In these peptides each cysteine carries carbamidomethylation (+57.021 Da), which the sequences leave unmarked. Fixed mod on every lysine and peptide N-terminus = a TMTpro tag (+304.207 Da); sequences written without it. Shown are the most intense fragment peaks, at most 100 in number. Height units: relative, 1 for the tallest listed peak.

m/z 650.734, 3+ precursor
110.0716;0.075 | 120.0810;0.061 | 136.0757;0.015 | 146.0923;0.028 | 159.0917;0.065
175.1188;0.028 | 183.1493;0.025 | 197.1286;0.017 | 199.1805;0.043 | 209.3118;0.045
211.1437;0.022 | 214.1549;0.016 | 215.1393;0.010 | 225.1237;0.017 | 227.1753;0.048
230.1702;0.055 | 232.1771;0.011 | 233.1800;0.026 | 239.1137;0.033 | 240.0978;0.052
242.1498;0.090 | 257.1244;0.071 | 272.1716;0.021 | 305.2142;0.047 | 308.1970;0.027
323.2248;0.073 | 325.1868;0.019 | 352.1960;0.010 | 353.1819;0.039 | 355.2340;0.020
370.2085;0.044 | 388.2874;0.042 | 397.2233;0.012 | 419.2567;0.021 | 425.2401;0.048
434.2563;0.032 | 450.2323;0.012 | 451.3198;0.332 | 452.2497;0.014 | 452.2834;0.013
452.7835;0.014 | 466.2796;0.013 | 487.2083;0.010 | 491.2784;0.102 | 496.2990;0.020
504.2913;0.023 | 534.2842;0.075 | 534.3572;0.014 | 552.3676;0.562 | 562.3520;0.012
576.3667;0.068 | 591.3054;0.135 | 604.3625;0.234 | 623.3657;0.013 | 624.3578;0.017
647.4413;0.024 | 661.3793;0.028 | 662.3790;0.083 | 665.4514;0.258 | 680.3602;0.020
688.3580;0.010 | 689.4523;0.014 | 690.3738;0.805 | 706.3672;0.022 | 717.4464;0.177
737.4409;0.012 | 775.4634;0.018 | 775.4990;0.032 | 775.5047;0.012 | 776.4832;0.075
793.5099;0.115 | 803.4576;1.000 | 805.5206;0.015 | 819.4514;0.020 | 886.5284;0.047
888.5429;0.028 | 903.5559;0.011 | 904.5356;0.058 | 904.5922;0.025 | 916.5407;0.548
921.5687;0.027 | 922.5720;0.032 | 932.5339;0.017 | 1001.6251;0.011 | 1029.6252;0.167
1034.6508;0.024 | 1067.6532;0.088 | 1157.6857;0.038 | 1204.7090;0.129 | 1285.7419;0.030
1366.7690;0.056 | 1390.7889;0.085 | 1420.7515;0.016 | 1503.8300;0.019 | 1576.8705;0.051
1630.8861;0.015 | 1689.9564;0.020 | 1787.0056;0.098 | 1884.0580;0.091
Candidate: NDGVLLLQQLTK - high
Calculated monoisotopic mass: 1949.1807 Da; Bonds covered: 11 of 11; Taxon: Python bivittatus; Observed mass: 1949.180 Da; Residues whose order the peaks leave open: none
Labelled peaks:
| m/z | ion |
|---|---|
| 451.3198 | y1 |
| 552.3676 | y2 |
| 665.4514 | y3 |
| 793.5099 | y4 |
| 921.5687 | y5 |
| 1034.6508 | y6 |
| 419.2567 | b1 |
| 534.2842 | b2 |
| 591.3054 | b3 |
| 690.3738 | b4 |
| 803.4576 | b5 |
| 916.5407 | b6 |
| 1029.6252 | b7 |
| 1157.6857 | b8 |
| 1285.7419 | b9 |
| 534.3572 | y2-H2O |
| 647.4413 | y3-H2O |
| 775.4990 | y4-H2O |
| 776.4832 | y4-NH3 |
| 903.5559 | y5-H2O |
| 904.5356 | y5-NH3 |
| 452.2834 | y5-H2O^2 |
| 662.3790 | a4 |
| 775.4634 | a5 |
| 888.5429 | a6 |
| 1001.6251 | a7 |
| 197.1286 | internal-LT-H2O |
| 199.1805 | internal-LL-CO |
| 214.1549 | internal-LQ-CO |
| 215.1393 | internal-LT |
| 227.1753 | internal-LL |
| 242.1498 | internal-LQ |
| 257.1244 | internal-QQ |
| 355.2340 | internal-LLQ |
| 370.2085 | internal-LQQ |
| 305.2142 | tag ion |
| 452.7835 | y5-H2O^2 isotope |

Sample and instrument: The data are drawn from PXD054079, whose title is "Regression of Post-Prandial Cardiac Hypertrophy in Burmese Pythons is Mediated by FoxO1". The sample under study is from Python bivittatus. Conditions of this sample: material: heart ventricle tissue; mixed: pooled feeding timepoints (TMT multiplex). Protease: trypsin. Analysis was carried out on Q Exactive HF-X. Charge deconvolution was applied to those fragments whose charge was readable.